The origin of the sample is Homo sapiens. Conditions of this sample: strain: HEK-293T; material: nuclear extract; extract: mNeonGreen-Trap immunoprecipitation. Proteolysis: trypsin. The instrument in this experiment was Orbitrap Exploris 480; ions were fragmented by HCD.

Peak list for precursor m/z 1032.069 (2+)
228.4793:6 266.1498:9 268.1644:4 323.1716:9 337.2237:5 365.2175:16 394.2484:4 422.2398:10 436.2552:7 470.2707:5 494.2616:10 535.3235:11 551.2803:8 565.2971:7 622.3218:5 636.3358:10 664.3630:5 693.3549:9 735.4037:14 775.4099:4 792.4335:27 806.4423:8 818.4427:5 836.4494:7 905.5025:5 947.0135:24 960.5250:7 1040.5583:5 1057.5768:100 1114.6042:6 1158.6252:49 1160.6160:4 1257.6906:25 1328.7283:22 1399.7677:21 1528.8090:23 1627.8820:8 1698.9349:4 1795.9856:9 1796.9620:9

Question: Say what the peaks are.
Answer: 470.2707 = y4, 792.4335 = y7, 960.5250 = y9, 1057.5768 = y10, 1158.6252 = y11, 1257.6906 = y12, 1328.7283 = y13, 1399.7677 = y14, 1528.8090 = y15, 1627.8820 = y16, 947.0135 = y19++, 268.1644 = b3, 365.2175 = b4, 436.2552 = b5, 535.3235 = b6, 664.3630 = b7, 735.4037 = b8, 806.4423 = b9, 905.5025 = b10, 775.4099 = y7-NH3, 1040.5583 = y10-NH3, 337.2237 = a4, 266.1498 = PPA internal, 323.1716 = PPQ internal, 494.2616 = PPAVE internal, 565.2971 = PPAVEA internal

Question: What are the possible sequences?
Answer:
  IGPPAVEAAVTPPAPPQPTPR	0.99

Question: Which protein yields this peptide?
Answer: Transcription factor Sp2 (SP2, Q02086), residues 45 to 65.

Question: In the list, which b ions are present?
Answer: b3, b4, b5, b6, b7, b8, b9 and b10.

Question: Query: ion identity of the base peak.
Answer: The signal at m/z 1057.5768 corresponds to y10, namely the last 10 residues (PPAPPQPTPR), charge 1+.

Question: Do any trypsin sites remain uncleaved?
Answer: Zero missed sites.